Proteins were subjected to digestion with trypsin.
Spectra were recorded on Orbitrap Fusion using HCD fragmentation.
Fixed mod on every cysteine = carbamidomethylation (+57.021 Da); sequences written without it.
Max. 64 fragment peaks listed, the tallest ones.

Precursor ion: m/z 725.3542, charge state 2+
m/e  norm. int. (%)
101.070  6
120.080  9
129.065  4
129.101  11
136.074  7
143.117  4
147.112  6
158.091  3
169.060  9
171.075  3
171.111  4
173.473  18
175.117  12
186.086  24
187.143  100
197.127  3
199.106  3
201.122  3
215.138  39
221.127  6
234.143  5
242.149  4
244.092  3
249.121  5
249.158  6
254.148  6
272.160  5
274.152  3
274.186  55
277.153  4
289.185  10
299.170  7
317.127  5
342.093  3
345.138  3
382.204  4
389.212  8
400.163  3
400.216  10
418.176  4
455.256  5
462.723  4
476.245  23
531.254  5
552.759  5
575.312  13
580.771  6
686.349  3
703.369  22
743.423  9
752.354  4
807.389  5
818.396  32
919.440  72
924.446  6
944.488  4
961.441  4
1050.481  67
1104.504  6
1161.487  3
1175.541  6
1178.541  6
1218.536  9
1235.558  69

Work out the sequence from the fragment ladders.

The neutral mass is 1448.694 Da for the 2+ precursor at m/z 725.3542.

With water plus a proton (19.018) as the starting point, the y ladder from the C-terminus reads:
y1 175.117: +156.099 = R
y2 274.186: +99.069 = V
y3 389.212: +115.026 = D
y4 476.245: +87.033 = S
y5 575.312: +99.067 = V
y6 703.369: +128.057 = Q
y7 818.396: +115.027 = D
y8 919.440: +101.044 = T
y9 1050.481: +131.041 = M
y10 1178.541: +128.060 = Q
y11 1235.558: +57.017 = G
Last y -> MH+ (whole peptide): 214.14 = tentatively L/I + T, order unknown

b series, read from the N-terminus, beginning at a proton (1.007):
b2 215.138: +214.131 = tentatively L/I + T, order unknown
b3 272.160: +57.022 = G
b4 400.216: +128.056 = Q
b5 531.254: +131.038 = M

Combined: [214.131 Da]GQMTDQVSDVR. These steps give only the mass of each gap.

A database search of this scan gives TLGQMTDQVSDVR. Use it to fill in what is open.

- TL: calculated 214.132, observed 214.131
Whole peptide: calculated 1448.693 Da, measured 1448.694.

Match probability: 99%
Ion assignments:
187.143: a2
919.440: y8
1235.558: y11
1050.481: y9
274.186: y2
215.138: b2
818.396: y7
186.086: internal-GQ
476.245: y4
703.369: y6
575.312: y5
175.117: y1
400.216: b4
1218.536: y11-NH3
389.212: y3
299.170: internal-LGQ
101.070: imm. Q
1178.541: y10
580.771: y10-H2O(2+)
254.148: b3-H2O
272.160: b3
317.127: internal-GQM
531.254: b5
171.111: internal-LG
418.176: internal-GQMT
143.117: internal-LG-CO
382.204: b4-H2O
197.127: b2-H2O
345.138: internal-TDQ
686.349: y6-NH3
244.092: internal-DQ
158.091: y1-NH3